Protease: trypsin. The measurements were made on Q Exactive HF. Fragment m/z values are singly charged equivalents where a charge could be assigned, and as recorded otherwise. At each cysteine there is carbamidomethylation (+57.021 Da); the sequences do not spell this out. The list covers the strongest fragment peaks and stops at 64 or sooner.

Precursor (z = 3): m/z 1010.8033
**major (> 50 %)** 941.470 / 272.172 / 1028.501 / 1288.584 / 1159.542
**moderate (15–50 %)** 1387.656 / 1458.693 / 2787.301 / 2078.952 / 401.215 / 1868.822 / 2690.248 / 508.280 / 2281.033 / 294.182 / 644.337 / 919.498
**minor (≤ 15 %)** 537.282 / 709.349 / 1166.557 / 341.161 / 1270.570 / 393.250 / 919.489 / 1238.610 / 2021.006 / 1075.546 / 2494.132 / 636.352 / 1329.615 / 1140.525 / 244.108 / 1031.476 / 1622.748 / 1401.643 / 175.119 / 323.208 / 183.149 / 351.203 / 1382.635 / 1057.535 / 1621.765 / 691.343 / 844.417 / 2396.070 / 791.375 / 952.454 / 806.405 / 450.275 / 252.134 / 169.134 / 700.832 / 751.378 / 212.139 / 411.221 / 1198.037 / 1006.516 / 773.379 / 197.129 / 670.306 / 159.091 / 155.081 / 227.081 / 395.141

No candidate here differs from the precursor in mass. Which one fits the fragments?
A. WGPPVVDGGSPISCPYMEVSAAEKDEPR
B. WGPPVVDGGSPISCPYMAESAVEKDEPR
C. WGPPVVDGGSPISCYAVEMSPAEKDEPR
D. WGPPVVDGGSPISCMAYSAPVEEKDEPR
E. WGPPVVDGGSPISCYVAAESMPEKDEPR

WGPPVVDGGSPISCYAVEMSPAEKDEPR, listed as C. Matched b and y fragment ions: 20 for A, 20 for B, 26 for C, 19 for D and 21 for E.

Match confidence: 99%
Fragment annotation: GP internal at 155.081; imm W at 159.091; PV-CO internal at 169.134; y_1 at 175.119; PV internal at 197.129; b_2 at 244.108; GPP internal at 252.134; y_2 at 272.172; PPV internal at 294.182; b_3 at 341.161; GPPV internal at 351.203; PPVV internal at 393.250; CYA internal at 395.141; y_3 at 401.215; PVVD internal at 411.221; PPVVD internal at 508.280; b_5 at 537.282; b_6 at 636.352; y_5 at 644.337; PAEKDE internal at 670.306; b_7 at 751.378; y_6 at 773.379; y_7 at 844.417; y_8 at 941.470; b_10 at 952.454; y_9 at 1028.501; y_21^2+ at 1140.525; y_10 at 1159.542; y_22^2+ at 1198.037; y_11-H2O at 1270.570; y_11 at 1288.584; y_12 at 1387.656; y_13 at 1458.693; y_14 at 1621.765; y_16 at 1868.822; y_18 at 2078.952; y_23 at 2494.132; y_25 at 2690.248; y_26 at 2787.301